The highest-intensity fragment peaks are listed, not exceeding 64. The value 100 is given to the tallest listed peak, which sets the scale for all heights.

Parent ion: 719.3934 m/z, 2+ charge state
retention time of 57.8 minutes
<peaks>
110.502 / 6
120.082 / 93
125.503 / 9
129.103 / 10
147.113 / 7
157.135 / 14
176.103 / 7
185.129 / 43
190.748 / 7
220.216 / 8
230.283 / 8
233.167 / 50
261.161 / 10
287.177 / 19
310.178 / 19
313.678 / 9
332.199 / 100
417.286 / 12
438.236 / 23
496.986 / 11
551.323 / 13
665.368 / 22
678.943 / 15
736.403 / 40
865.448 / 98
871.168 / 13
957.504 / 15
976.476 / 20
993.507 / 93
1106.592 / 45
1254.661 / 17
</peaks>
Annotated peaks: 120.082 imm. F, 129.103 y1-H2O, 147.113 y1, 157.135 a2, 185.129 b2, 233.167 internal FL-CO, 261.161 internal FL, 310.178 y2, 332.199 b3, 438.236 y3, 551.323 y4, 665.368 y5, 736.403 y6, 865.448 y7, 976.476 y8-NH3, 993.507 y8, 1106.592 y9
What it could be:
1) LAFLQEANIQYK | firm
Modifications: none
Molecular formula: C67H104N16O19
Monoisotopic mass: 1436.7664 Da
Mass error: +4.1 ppm
Bonds covered: 10 of 11
Species: Homo sapiens
Order taken from the database: L1-A2

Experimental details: The origin of the sample is Homo sapiens. The method of fragmentation was HCD.